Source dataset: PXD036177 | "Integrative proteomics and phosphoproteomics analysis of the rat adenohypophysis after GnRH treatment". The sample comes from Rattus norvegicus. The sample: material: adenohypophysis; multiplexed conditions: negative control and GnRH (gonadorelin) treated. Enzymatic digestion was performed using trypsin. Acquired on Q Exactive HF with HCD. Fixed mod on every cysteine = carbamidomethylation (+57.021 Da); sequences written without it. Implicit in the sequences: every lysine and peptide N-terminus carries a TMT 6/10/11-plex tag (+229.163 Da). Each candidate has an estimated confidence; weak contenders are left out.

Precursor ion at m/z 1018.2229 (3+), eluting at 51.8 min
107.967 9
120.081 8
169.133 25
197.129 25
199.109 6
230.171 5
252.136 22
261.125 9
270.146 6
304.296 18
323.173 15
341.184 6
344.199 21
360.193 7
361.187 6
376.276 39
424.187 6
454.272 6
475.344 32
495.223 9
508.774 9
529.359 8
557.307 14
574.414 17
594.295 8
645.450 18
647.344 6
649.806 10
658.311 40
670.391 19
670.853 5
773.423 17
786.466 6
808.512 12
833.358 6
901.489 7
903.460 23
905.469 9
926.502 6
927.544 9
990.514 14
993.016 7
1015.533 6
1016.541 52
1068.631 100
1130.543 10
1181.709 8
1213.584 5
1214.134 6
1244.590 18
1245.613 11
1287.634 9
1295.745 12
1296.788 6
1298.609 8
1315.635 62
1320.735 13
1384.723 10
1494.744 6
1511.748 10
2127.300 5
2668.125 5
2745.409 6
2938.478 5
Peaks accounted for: y1 +K (376.276), y2 +V (475.344), y3 +V (574.414), y4 +A (645.450), y5 +Y (808.512), y7 +PY (1068.631), y8 +L (1181.709), y9 +N (1295.745), b3 +VTV (529.359), b5 +ED (773.423), b6 +Q (901.489), b7 +N (1015.533), b8 +D (1130.543), b9 +N (1244.590), b10 +A (1315.635), b12 +PV (1511.748), b10-NH3 (1298.609), b12-NH3 (1494.744), a10 (1287.634), int PV-CO (169.133), int PV (197.129), int PY (261.125), int PVF (344.199), int FVN (361.187), int PYY (424.187), int PYYA (495.223), int PVFVN (557.307), int PYYAV (594.295), int PVFVNL (670.391), Imm-F (120.081), intact tag (230.171)
Candidates, best first:
1. VTVEDQNDNAPVFVNLPYYAVVK - almost certain, 99%
Modifications: only the fixed ones
Precursor error: +4.8 ppm
Explained intensity: 60%
Backbone bonds with an ion: 16 of 22
Protein: FAT atypical cadherin 1 (Fat1, A0A8I6AQL3)
Location: 2093-2115
Organism: Rattus norvegicus